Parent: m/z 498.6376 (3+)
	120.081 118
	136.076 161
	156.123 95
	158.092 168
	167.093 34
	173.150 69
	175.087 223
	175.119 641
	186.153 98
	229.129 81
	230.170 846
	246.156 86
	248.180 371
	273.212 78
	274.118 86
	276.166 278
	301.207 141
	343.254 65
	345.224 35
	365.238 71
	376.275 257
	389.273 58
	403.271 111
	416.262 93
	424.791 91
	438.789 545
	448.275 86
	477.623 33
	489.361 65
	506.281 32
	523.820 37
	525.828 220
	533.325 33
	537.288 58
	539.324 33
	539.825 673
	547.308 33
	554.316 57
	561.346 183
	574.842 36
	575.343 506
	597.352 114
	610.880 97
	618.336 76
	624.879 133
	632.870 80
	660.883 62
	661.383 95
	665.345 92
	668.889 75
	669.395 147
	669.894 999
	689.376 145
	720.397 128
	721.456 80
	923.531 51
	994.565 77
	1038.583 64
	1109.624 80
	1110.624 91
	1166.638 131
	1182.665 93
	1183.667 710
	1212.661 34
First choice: [TMT6plex]-AFK[TMT6plex]AW[Oxidation]AVAR (prob. 0.90)
Calculated mass: 1492.8920 Da
Error: -0.7 ppm
Source protein: Albumin (ALB, P02768)
Position in protein: 234-242
Taxon: Homo sapiens
Precursor neutral mass: 1492.891 Da
Explained peaks: 175.119 y1+, 246.156 y2+, 345.224 y3+, 416.262 y4+, 618.336 y5+, 689.376 y6+, 523.820 y7++, 597.352 y8++, 301.207 b1+, 448.275 b2+, 403.271 b3++, 438.789 b4++, 539.825 b5++, 575.343 b6++, 624.879 b7++, 158.092 y1-NH3+, 229.129 y2-NH3+, 273.212 a1+, 120.081 imm F, 230.170 cleaved tag

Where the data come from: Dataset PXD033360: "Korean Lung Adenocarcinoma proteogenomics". Species sampled: Homo sapiens. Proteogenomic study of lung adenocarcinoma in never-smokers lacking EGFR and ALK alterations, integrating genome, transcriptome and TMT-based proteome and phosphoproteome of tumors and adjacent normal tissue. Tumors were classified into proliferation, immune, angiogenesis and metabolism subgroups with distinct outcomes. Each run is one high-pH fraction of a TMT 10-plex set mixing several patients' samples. Experimental condition: material: lung tissue; clinical group: never-smoker lung adenocarcinoma without EGFR or ALK alteration; extract: tryptic peptides, high-pH reversed-phase fraction, global proteome; fraction: 8. For digestion, trypsin was used. These are HCD spectra acquired on Q Exactive.